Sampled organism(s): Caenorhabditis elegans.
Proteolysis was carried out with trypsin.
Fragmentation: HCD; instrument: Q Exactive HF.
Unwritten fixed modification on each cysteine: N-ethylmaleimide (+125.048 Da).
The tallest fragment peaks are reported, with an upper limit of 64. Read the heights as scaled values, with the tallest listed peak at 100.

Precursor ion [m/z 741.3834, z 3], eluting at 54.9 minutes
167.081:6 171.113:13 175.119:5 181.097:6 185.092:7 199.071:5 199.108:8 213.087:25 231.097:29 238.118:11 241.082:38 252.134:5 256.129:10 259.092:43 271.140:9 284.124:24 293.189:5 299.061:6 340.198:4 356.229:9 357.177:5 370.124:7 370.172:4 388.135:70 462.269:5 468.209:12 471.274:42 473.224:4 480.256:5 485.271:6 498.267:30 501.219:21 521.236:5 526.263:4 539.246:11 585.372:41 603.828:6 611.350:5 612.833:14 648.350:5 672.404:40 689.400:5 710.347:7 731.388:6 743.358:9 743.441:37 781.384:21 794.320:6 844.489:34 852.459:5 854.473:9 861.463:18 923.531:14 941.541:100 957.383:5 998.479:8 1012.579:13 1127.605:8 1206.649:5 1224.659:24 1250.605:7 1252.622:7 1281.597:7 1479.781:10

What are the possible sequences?
[Acetyl]-SEEIK[GG]PSAPDAPTASPIVTR (confident)

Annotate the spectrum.
941.541 (y9); 388.135 (b3); 259.092 (b2); 471.274 (y9^2+); 585.372 (y5); 672.404 (y6); 241.082 (b2-H2O); 743.441 (y7); 844.489 (y8); 498.267 (internal K[GG]PSA); 231.097 (a2); 213.087 (internal PD); 284.124 (internal APD); 1224.659 (y12); 501.219 (b4); 861.463 (y16^2+); 612.833 (y12^2+); 923.531 (y9-H2O); 1012.579 (y10); 171.113 (internal PT-CO); 468.209 (internal PSAPD); 539.246 (internal PSAPDA); 238.118 (internal PSA-H2O); 1479.781 (y15); 256.129 (internal PSA); 356.229 (internal IK[GG]); 743.358 (b5); 998.479 (b8); 1127.605 (y11); 199.108 (internal PT); 1281.597 (b11); 185.092 (internal PS); 370.124 (b3-H2O); 731.388 (y15-H2O^2+); 603.828 (y12-H2O^2+); 167.081 (internal PS-H2O); 485.271 (internal EIK[GG]); 181.097 (internal PT-H2O); 293.189 (y5^2+); 462.269 (y9-H2O^2+); 1206.649 (y12-H2O); 357.177 (internal PTAS); 852.459 (y16-H2O^2+); 175.119 (y1); 648.350 (y13^2+); 340.198 (internal K[GG]P); 473.224 (a4)

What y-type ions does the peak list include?
y1, y5, y6, y7, y8, y9, y10, y11, y12, y13, y15 and y16.

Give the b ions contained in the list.
b2, b3, b4, b5, b8 and b11.

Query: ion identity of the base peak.
The ion y9 accounts for m/z 941.541: the last 9 residues (PTASPIVTR), charge 1+.

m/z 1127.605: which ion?
m/z: 1127.605 | Ion: y11 | Description: the last 11 residues (DAPTASPIVTR), charge 1+